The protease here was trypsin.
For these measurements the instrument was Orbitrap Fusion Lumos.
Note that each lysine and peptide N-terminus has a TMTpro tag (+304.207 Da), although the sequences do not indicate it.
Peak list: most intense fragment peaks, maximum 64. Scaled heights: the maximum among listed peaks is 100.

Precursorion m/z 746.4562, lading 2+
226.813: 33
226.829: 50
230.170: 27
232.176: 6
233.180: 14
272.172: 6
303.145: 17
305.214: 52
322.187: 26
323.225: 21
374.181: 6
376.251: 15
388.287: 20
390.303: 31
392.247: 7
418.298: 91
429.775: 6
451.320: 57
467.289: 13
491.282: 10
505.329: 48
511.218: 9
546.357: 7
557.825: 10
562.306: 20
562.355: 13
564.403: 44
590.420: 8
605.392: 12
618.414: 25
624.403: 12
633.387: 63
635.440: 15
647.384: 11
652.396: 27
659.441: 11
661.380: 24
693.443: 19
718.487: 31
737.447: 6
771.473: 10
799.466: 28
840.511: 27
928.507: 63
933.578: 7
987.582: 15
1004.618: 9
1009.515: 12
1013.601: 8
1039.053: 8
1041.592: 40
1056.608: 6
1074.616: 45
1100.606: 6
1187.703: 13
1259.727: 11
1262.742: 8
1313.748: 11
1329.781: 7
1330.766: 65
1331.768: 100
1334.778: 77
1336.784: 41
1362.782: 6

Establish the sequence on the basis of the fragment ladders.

The 2+ precursor ion, m/z 746.4562, has neutral mass 1490.898 Da.

y series from the C-terminal end, starting value H2O + H+ (19.018):
y1 451.320: +432.302 = K(+304.21)
y2 564.403: +113.083 = L/I
y3 693.443: +129.040 = E
y4 840.511: +147.068 = F
y5 987.582: +147.071 = F
y6 1074.616: +87.034 = S
MH+ - last y ion: 417.29 = L/I with the terminal +304.21

b ladder (N-terminus first), start = proton (1.007):
b1 418.298: +417.291 = L/I with the terminal +304.21
b2 505.329: +87.031 = S
b3 652.396: +147.067 = F
b4 799.466: +147.070 = F
b5 928.507: +129.041 = E
b6 1041.592: +113.085 = L/I
What is left from the last b ion to MH+ less water: 432.30 = K(+304.21)

We match the spectrum to ISFFEIK, calculated mass 1490.899 Da. The mass differences alone cannot distinguish L from I.

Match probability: 99%
Identified fragments: 451.320 y1+, 564.403 y2+, 693.443 y3+, 840.511 y4+, 987.582 y5+, 1074.616 y6+, 418.298 b1+, 505.329 b2+, 652.396 b3+, 799.466 b4+, 928.507 b5+, 1041.592 b6+, 1056.608 y6-H2O+, 390.303 a1+, 624.403 a3+, 771.473 a4+, 1013.601 a6+, 737.447 precursor-H2O++, 511.218 SFFE internal, 305.214 tag ion